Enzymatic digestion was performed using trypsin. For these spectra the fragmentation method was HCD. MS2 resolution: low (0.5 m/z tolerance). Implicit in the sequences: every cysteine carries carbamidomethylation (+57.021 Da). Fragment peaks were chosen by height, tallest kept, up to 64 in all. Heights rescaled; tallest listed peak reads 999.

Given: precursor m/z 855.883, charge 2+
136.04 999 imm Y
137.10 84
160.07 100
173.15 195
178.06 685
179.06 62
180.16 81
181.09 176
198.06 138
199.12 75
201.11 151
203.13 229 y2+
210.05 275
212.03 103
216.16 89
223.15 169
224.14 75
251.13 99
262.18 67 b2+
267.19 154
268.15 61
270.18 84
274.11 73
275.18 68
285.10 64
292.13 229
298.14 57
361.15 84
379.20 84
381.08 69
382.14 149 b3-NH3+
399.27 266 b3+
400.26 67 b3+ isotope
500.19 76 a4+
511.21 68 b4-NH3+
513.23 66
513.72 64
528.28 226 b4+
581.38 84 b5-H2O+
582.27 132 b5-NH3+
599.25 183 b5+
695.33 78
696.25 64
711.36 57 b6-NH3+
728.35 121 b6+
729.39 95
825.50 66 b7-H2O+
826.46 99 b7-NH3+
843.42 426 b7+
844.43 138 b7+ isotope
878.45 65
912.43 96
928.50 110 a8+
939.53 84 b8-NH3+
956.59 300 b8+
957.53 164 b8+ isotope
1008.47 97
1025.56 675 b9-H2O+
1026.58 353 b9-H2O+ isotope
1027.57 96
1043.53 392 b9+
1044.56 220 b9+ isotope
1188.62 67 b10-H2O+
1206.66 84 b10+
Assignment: FNHEAEDLSYQSSLA, 99%
Modifications: none
Chemical formula: C74H107N19O28
Theoretical neutral mass: 1709.7533 Da
Bond coverage: 10 of 14
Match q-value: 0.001
Observed mass: 1709.751 Da
Peptide ends: one end was not made by the enzyme
Order not fixed by the main ion series: F1-N2, Q11-S13, L14-A15